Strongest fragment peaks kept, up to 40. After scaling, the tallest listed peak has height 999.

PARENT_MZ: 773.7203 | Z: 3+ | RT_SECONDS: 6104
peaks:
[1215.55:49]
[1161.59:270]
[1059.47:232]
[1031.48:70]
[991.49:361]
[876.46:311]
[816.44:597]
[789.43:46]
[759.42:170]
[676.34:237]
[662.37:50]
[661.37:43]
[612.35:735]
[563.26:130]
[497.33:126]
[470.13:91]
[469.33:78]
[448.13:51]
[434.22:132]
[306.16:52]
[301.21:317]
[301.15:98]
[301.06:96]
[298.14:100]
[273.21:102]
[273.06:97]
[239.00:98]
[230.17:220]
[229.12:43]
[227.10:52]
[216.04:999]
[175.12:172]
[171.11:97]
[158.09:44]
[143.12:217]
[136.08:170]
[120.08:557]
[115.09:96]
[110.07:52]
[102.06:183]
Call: [TMT6plex]-APVDFGY[Phospho]VGIDSILEQMR
Reliability: confident
Other contenders: -
Mods: a TMT 6/10/11-plex tag on the N-terminus and phosphorylation on Y7
Mass error: +7.3 ppm
Matched intensity: 91%
Bond coverage: 16 of 17
From protein: Septin-9 (SEPTIN9, Q9UHD8)
Taxon: Homo sapiens
Stretches of unproven order: P2-V3
Identified fragments:
Imm-E: 102.06
Imm-F: 120.08
Imm-Y: 136.08
int GI-CO: 143.12
y1-NH3: 158.09
int GI: 171.11
y1: 175.12
Imm-Y(ph): 216.04
int ID: 229.12
whole tag: 230.17
int GY[Phospho]-CO: 273.06
a1: 273.21
int GY[Phospho]: 301.06
b1: 301.21
y2: 306.16
y3: 434.22
int FGY[Phospho]: 448.13
a3: 469.33
b3: 497.33
y4: 563.26
b4: 612.35
y5: 676.34
b5: 759.42
y6: 789.43
b6: 816.44
y7: 876.46
y8: 991.49
a7: 1031.48
b7: 1059.47
y10: 1161.59
b9: 1215.55

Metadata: The sample was obtained from Homo sapiens. Conditions of this sample: material: epithelial cells; health: HER2-positive breast cancer; extract: phosphotyrosine immunoprecipitation and IMAC phosphopeptide enrichment. The digestion used trypsin. Instrument = Q Exactive; fragmentation = HCD.